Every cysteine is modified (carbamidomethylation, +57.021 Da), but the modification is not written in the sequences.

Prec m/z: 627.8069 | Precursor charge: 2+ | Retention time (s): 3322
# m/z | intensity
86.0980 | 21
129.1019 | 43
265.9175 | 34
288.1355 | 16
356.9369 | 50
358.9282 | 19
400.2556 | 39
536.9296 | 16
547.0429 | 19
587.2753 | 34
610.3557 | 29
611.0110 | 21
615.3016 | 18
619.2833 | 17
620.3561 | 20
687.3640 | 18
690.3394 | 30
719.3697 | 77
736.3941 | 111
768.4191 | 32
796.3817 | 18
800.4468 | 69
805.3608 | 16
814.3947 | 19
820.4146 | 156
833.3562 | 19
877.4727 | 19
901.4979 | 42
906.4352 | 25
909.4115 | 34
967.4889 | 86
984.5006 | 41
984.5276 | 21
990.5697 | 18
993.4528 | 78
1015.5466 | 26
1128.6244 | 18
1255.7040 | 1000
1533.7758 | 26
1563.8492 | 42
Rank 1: GVMFTGSTEVAR
Probability correct: 0.90
PTMs: none
Calculated mass: 1253.6074 Da
Error: -6.5 ppm
Share of listed intensity explained: 16%
Cleavages seen: 3 of 11
Measured neutral mass: 1253.599 Da
Fragment assignments: 820.41 [y8], 967.49 [y9], 719.37 [y7], 129.10 [a2], 288.14 [b3]

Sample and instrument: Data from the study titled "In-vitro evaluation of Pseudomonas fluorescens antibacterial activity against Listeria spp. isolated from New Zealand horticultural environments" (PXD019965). The origin of the sample is Pseudomonas fluorescens. Experimental condition: material: cells; medium: BHI broth; time: 24 h growth; extract: whole-cell lysate, tryptic digest. The protease used was trypsin. These spectra were measured on TripleTOF 6600.